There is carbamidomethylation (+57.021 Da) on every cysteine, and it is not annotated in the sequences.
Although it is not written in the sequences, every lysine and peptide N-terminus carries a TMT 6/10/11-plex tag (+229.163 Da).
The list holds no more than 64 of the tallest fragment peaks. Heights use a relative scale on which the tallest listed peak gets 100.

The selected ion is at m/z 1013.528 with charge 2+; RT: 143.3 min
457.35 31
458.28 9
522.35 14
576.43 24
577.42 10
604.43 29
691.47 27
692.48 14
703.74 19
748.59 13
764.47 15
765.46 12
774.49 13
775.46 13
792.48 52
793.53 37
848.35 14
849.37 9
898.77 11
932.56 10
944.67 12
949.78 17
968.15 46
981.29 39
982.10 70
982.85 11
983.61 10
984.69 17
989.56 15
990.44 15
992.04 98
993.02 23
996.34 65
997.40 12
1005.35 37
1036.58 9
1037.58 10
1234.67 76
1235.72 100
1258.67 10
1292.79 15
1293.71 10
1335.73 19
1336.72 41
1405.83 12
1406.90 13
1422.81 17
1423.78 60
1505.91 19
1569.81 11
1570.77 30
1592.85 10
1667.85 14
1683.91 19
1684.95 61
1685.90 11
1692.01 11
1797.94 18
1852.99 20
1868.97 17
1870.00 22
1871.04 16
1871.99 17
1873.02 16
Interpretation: LNFSTPTSTN(+0.98)IVSVCR
Confidence: probable, 90%
Modified residues: deamidation on N10; Molecular formula: C84[13C]4H145N22[15N]O29S; Protein match: Phosphoribosylformylglycinamidine synthase (PFAS, O15067); Location: 94-109; Measured neutral mass: 2025.041 Da
Assignments: y7 (848.35); y9 (1036.58); y11 (1234.67); y12 (1335.73); y13 (1422.81); y14 (1569.81); y15 (1683.91); b2 (457.35); b3 (604.43); b4 (691.47); b5 (792.48); b11 (1406.90); b12 (1505.91); b13 (1592.85); b14 (1692.01); y8-NH3 (932.56); b5-H2O (774.49); a3 (576.43); a5 (764.47); b2 iso1 (458.28); b4 iso1 (692.48); y7 iso1 (849.37)

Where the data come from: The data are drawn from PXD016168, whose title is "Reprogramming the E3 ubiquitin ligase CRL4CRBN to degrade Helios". The sample was sourced from Homo sapiens. The sample: run type: fraction series; strain: Jurkat; material: cells; health: T-cell acute lymphoblastic leukemia cell line; time: 4 hours; tmt channels: vehicle (DMSO) x3, ALV1 1 µM, ALV2 1 µM; fraction: 17. Digested with trypsin. Instrument: Orbitrap Fusion Lumos (fragmentation by CID). Expect fragment mass errors of up to 0.5 m/z.